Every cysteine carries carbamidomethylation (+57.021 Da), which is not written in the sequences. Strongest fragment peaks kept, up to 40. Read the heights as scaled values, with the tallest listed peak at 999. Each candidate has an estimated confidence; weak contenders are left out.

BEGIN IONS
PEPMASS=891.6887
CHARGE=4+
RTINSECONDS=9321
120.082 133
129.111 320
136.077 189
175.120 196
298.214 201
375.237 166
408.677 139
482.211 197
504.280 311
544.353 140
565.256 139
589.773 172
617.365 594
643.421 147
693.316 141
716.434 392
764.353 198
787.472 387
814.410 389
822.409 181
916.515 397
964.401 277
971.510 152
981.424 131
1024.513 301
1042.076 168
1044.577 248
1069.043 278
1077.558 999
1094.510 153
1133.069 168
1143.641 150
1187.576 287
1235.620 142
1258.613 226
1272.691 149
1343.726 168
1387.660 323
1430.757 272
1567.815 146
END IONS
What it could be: {"QYYQHNFLTSQPDLNFHSAEVQEAVLETVR": "near certain"}
Modified residues: none | Calculated mass: 3562.7117 Da | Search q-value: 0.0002 | Protein: Probable alpha-glucosidase protein (RHE_CH03095, Q2K5M5) | Taxon: Rhizobium etli | Neutral mass: 3562.726 Da
Ions assigned:
* 120.082 = F immonium
* 136.077 = Y immonium
* 175.120 = y1
* 375.237 = y3
* 408.677 = b6-H2O++
* 482.211 = b7-H2O++
* 504.280 = y4
* 589.773 = b9-NH3++
* 617.365 = y5
* 716.434 = y6
* 787.472 = y7
* 916.515 = y8
* 964.401 = b7-NH3
* 971.510 = y17++
* 981.424 = b7
* 1044.577 = y9
* 1069.043 = y19-NH3++
* 1077.558 = y19++
* 1094.510 = b8
* 1133.069 = y20-NH3++
* 1143.641 = y10
* 1235.620 = y22++
* 1272.691 = y11
* 1343.726 = y12
* 1430.757 = y13
* 1567.815 = y14

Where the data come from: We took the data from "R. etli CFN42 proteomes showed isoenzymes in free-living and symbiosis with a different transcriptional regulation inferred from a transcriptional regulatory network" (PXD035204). organism=Rhizobium etli CFN 42. Sample conditions: strain: CFN42; material: bacteroids from root nodules; setting: symbiosis with Phaseolus vulgaris; time: 18 days post-inoculation. The digest was prepared with trypsin. The spectra come from LTQ, and fragmentation was by HCD.